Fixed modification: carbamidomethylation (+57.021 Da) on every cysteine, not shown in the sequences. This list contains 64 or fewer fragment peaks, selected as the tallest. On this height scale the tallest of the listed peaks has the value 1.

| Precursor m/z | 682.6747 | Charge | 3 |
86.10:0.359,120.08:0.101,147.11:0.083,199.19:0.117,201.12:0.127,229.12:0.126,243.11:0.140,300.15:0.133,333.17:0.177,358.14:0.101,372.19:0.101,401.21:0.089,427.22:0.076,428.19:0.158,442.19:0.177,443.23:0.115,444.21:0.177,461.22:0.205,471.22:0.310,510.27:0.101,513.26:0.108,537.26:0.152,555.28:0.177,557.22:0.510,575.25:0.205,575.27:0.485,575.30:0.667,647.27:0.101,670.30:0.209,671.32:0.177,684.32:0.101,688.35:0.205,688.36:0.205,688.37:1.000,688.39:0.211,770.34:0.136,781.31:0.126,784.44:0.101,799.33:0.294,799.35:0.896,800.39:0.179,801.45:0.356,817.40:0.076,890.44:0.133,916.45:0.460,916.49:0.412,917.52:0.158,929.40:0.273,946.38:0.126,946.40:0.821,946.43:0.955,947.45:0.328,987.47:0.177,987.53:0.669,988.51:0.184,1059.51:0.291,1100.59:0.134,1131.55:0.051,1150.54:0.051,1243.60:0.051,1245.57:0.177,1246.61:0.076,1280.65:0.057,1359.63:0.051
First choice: DPSQELEFIADILNQDAK
Confidence: near certain, 99%
Close rivals: -
Modifications: none; Formula: C89H140N22O33; Calculated monoisotopic mass: 2044.9953 Da; Mass error: +3.4 ppm; Explained intensity: 50%; Cleavages seen: 12 of 17; Organism: Homo sapiens; Order not shown by the fragments: D1-E5, D16-A17
Peaks accounted for:
ion	m/z
imm L/I	86.10
imm F	120.08
y_1	147.11
y_2-NH3	201.12
internal DI	229.12
internal NQ	243.11
internal IAD	300.15
y_3	333.17
internal PSQE	442.19
y_4-H2O	443.23
y_4-NH3	444.21
y_4	461.22
b_5	557.22
y_5	575.27
b_6	670.30
y_6-NH3	671.32
y_6	688.36
b_7	799.35
y_7	801.45
y_8	916.45
b_8-NH3	929.40
b_8	946.40
y_9	987.53
b_9	1059.51
y_10	1100.59
b_11	1245.57

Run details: The sample was sourced from Homo sapiens. Shotgun proteome profiling of a human induced pluripotent stem cell line using a long monolithic silica C18 column without prefractionation. Replicate injections were measured to build a protein database; no experimental comparison is designed. Conditions of this sample: material: induced pluripotent stem cells; strain: 32R1-P32. Proteolysis was carried out with trypsin. Spectra were acquired on TripleTOF 5600.